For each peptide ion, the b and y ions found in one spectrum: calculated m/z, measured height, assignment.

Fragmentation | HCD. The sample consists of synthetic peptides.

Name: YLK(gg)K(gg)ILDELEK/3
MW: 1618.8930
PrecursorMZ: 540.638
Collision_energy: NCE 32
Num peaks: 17
147.113 46 y1
276.155 21 y2
277.155 23 b2
373.700 4 y6++
381.219 8 b4++
389.239 21 y3
518.282 25 y4
519.293 29 b3
633.309 79 y5
672.380 37 y9++
672.880 29 b9++
728.922 13 y10++
746.393 100 y6
761.430 15 b4
859.477 25 y7
874.515 9 b5
1101.615 7 y8

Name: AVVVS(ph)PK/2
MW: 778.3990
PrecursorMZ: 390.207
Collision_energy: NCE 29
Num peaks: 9
147.113 19 y1
171.113 63 b2
244.166 58 y2
270.181 5 b3
305.154 8 y5++
411.164 13 y3
510.232 25 y4
609.301 100 y5
708.369 6 y6

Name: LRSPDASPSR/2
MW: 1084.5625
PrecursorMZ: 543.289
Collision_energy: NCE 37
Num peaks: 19
175.119 36 y1
262.151 2 y2
270.192 23 b2
357.224 12 b3
359.204 11 y3
364.190 2 b7++
365.180 12 y7++
408.696 6 y8++
446.236 9 y4
456.233 1 b9++
486.746 8 y9++
517.273 100 y5
569.304 73 b5
632.300 12 y6
640.341 11 b6
727.373 35 b7
729.353 40 y7
816.385 53 y8
911.458 8 b9

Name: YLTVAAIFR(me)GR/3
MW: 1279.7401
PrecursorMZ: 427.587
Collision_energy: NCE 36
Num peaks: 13
175.119 15 y1
232.140 9 y2
277.155 11 b2
331.708 6 y5++
367.227 10 y6++
402.746 43 y7++
452.280 38 y8++
502.804 100 y9++
549.326 4 y4
559.346 19 y10++
662.410 5 y5
733.447 8 y6
804.484 18 y7

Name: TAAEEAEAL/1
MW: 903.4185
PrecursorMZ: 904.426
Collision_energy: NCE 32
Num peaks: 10
132.102 10 y1
173.092 77 b2
203.139 13 y2
244.129 75 b3
332.182 9 y3
373.172 100 b4
502.214 68 b5
573.251 61 b6
702.294 46 b7
773.331 15 b8

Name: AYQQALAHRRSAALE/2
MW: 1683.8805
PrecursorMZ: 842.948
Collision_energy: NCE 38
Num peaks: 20
148.060 28 y1
235.108 89 b2
261.145 13 y2
363.166 100 b3
491.225 53 b4
562.262 62 b5
597.839 34 y11++
598.326 30 b10++
641.842 19 b11++
646.352 51 y6
661.868 26 y12++
675.346 19 b6
677.360 19 b12++
712.879 66 b13++
725.897 21 y13++
769.421 51 b14++
807.429 23 y14++
883.442 17 b8
1010.549 17 y9
1194.670 26 y11

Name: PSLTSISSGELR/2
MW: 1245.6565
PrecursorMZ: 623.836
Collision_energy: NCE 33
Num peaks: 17
175.119 10 y1
185.092 49 b2
288.203 20 y2
298.176 19 b3
381.211 13 y7++
399.224 12 b4
474.267 5 y4
486.256 5 b5
561.299 17 y5
648.331 72 y6
761.415 40 y7
830.425 4 b9
848.447 84 y8
949.495 100 y9
959.468 2 b10
1062.579 44 y10
1149.611 53 y11

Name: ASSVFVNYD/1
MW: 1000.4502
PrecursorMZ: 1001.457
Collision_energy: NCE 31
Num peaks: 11
159.076 17 b2
246.108 22 b3
297.108 67 y2
345.177 100 b4
411.151 33 y3
492.245 81 b5
510.219 13 y4
591.314 30 b6
657.288 11 y5
705.357 11 b7
868.420 20 b8